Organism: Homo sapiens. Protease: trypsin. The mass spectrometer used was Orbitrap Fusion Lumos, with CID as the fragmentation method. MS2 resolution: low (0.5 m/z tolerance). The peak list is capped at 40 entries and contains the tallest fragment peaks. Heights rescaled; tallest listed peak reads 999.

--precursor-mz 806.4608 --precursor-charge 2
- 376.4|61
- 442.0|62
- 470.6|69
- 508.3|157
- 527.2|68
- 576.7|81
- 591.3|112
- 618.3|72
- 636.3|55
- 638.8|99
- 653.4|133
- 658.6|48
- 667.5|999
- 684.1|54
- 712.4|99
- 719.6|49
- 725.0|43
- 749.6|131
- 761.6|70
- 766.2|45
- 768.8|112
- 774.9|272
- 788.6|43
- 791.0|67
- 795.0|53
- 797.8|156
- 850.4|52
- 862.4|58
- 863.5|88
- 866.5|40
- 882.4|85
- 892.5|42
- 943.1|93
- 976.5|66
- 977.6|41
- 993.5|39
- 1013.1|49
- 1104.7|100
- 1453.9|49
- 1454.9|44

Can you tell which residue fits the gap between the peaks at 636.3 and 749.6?
The peaks are 113.3 apart, matching leucine or isoleucine (L/I) with residue mass 113.1.

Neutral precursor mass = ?
M = (m/z − 1.00728) × 2 = 1610.907 Da.

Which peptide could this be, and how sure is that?
(tmt)-YDLQNLK(tmt)PY, probability 0.95

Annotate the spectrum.
636.3  y3
749.6  y4
1104.7  y7
508.3  b2
976.5  b6
667.5  b7(2+)
618.3  y3-18
863.5  b5 or y5
797.8  precursor-18(2+)
977.6  b6+i

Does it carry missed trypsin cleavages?
Missed cleavages: none.

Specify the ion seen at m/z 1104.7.
m/z 1104.7, ion y7, the last 7 residues (LQNLKPY), charge 1+.